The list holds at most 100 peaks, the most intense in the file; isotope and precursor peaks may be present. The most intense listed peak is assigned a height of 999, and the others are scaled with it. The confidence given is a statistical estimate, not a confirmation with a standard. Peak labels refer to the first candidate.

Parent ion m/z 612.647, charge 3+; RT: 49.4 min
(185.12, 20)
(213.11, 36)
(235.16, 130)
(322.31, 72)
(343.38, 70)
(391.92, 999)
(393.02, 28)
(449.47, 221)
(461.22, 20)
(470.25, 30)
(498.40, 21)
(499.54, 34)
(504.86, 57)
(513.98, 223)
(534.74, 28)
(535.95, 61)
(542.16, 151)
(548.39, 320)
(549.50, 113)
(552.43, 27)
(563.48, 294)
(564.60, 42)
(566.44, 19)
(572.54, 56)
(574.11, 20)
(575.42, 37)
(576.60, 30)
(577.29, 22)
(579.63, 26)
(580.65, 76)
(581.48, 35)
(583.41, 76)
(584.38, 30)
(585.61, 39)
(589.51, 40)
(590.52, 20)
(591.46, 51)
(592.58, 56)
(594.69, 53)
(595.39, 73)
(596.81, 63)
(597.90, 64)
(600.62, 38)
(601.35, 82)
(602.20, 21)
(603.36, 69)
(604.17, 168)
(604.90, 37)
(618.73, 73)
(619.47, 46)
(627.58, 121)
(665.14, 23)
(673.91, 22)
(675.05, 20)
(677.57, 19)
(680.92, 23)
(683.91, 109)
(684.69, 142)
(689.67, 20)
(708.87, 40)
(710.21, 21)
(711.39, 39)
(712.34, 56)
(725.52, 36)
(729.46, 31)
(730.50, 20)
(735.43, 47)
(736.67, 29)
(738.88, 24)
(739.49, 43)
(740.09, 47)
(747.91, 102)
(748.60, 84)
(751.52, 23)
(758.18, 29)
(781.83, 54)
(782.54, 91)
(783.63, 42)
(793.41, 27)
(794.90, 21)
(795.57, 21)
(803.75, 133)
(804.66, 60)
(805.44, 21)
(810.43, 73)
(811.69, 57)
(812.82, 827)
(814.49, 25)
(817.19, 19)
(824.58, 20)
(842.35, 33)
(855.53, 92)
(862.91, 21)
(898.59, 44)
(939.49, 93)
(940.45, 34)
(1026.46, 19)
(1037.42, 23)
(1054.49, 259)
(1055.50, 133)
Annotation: 322.31 (y2); 548.39 (y4); 782.54 (y6); 391.92 (y6++); 449.47 (y7++); 1026.46 (y8); 513.98 (y8++); 563.48 (y9++); 627.58 (y10++); 683.91 (y11++); 747.91 (y12++); 812.82 (y13++); 542.16 (y13+++); 213.11 (b2); 583.41 (b5); 711.39 (b6); 810.43 (b7); 939.49 (b8); 1054.49 (b9); 549.50 (y4 13C); 584.38 (b5 13C); 783.63 (y6 13C); 940.45 (b8 13C); 1055.50 (b9 13C)
Leading candidate: LVEQLQVEDPHPEFR
How sure: very strong, 99%
Chemical formula: C82H126N22O26; Monoisotopic mass: 1834.9214 Da; Explained intensity: 57%; Cleavages seen: 10 of 14; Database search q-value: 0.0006; Order not fixed by the main ion series: L1-V2, P10-H11, P12-E13, F14-R15

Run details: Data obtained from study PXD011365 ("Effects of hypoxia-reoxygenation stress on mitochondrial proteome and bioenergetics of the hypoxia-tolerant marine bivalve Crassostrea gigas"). The origin of the sample is Magallana gigas. Peptides were generated by digestion with trypsin. Which fragmentation method? CID. Fragment m/z values are accurate only to about 0.5.